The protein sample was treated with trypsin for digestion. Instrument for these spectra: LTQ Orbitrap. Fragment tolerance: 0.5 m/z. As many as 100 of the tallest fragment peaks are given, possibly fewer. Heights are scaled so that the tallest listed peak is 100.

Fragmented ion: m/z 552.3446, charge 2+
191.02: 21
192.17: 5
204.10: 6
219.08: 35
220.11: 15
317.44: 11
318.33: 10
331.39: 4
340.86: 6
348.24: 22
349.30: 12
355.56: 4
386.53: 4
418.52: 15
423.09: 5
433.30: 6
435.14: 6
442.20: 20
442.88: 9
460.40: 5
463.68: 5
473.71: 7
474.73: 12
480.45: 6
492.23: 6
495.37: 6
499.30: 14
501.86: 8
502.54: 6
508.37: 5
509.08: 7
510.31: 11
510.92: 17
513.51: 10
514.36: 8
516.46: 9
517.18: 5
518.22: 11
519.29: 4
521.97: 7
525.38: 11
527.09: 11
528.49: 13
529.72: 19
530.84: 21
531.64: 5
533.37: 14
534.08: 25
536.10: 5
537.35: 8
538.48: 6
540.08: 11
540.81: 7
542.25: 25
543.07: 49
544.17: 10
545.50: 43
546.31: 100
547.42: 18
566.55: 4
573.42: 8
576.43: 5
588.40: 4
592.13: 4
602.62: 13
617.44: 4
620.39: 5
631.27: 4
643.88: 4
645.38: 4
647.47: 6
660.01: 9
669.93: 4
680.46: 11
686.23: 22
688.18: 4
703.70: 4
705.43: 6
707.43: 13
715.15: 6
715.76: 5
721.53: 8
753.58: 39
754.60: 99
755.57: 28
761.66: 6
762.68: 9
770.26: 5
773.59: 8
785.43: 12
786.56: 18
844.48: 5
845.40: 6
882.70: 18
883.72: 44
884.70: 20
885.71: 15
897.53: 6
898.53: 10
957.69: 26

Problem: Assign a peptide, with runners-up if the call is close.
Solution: FAVALALSALK
Match probability: 99%
Not ruled out: nothing close

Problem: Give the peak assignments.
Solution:
- 543.07: p-H2O(2+)
- 219.08: b_2
- 957.69: b_10
- 786.56: y_8
- 418.52: y_4
- 602.62: y_6
- 573.42: b_6
- 773.59: b_8
- 502.54: b_5
- 844.48: b_9
- 331.39: y_3

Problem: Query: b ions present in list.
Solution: b2, b5, b6, b8, b9 and b10.

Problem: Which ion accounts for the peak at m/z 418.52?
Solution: What appears at m/z 418.52 is y_4, namely the last 4 residues (SALK), charge 1+.

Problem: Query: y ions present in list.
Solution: y3, y4, y6 and y8.